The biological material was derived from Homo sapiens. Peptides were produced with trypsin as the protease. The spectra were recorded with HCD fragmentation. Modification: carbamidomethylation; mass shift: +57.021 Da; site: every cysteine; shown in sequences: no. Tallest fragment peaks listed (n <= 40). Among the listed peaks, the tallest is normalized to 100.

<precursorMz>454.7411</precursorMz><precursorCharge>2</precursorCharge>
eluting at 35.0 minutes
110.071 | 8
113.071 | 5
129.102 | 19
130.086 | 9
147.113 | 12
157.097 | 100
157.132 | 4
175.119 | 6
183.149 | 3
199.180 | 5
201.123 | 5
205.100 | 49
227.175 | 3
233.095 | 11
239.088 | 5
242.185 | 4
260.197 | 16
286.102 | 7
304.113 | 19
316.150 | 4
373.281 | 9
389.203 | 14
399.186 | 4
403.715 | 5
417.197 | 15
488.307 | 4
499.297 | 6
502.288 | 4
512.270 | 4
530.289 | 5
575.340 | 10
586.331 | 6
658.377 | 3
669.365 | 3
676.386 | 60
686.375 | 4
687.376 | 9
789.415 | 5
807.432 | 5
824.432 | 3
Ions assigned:
129.102: y1-H2O
130.086: y1-NH3
147.113: y1
199.180: int(IL-CO)
205.100: a2
227.175: int(IL)
233.095: b2
242.185: y2-H2O
260.197: y2
286.102: int(TSD-H2O)
304.113: int(TSD)
316.150: int(SDI)
373.281: y3
417.197: int(TSDI)
488.307: y4
575.340: y5
658.377: y6-H2O
676.386: y6
789.415: y7-H2O
807.432: y7
Best candidate: TMTSDILK
Reliability: secure
Modified residues: none
Calculated mass: 907.4685 Da
Matched intensity: 57%
Bonds covered: 7 of 7
From protein: Mitotic spindle assembly checkpoint protein MAD2B (MAD2L2, Q9UI95)
Precursor neutral mass: 907.468 Da
Stretches of unproven order: none